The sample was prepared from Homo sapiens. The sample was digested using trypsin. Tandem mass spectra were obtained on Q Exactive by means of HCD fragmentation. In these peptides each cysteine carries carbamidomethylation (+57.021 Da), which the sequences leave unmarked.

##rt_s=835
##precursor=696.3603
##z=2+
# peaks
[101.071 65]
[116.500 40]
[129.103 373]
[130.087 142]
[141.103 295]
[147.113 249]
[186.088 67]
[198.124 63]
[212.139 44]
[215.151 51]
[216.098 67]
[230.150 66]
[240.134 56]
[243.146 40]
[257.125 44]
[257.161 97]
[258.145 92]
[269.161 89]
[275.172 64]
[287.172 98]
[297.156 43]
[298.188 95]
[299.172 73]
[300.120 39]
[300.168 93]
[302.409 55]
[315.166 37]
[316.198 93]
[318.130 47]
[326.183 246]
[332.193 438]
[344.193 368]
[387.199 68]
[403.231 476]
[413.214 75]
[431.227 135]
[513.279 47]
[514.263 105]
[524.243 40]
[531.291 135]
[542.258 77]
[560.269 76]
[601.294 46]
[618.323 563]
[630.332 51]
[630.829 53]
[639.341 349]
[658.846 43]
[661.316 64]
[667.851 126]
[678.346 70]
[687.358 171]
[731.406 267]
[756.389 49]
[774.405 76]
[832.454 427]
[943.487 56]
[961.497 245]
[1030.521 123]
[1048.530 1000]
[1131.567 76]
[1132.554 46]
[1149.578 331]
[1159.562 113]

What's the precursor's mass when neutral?
With 1.00728 as the proton mass, (m/z − 1.00728) × 2 = 1390.706 Da.

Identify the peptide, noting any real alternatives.
K(gg)TSETLSQAGQK - 99%

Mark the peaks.
101.071 Q immonium; 129.103 y1-H2O; 130.087 y1-NH3; 147.113 y1; 186.088 int(GQ); 215.151 a1; 216.098 int(SQ); 257.125 int(QAG); 257.161 y2-H2O; 258.145 y2-NH3; 275.172 y2; 300.120 int(TSE-H2O); 315.166 y3-NH3; 316.198 a2; 318.130 int(TSE); 326.183 b2-H2O; 332.193 y3; 344.193 b2; 403.231 y4; 413.214 b3-H2O; 431.227 b3; 514.263 y5-NH3; 531.291 y5; 542.258 b4-H2O; 560.269 b4; 601.294 y6-NH3; 618.323 y6; 661.316 b5; 687.358 parent-H2O(2+); 731.406 y7; 756.389 b6-H2O; 774.405 b6; 832.454 y8; 943.487 y9-H2O; 961.497 y9; 1030.521 y10-H2O; 1048.530 y10; 1131.567 y11-H2O; 1132.554 y11-NH3; 1149.578 y11

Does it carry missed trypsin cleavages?
There are none.

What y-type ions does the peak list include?
y1, y2, y3, y4, y5, y6, y7, y8, y9, y10 and y11.

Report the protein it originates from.
Tumor protein D52 (TPD52, P55327), residues 138 to 149.

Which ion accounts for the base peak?
The m/z 1048.530 peak is y10, meaning the last 10 residues (SETLSQAGQK), charge 1+.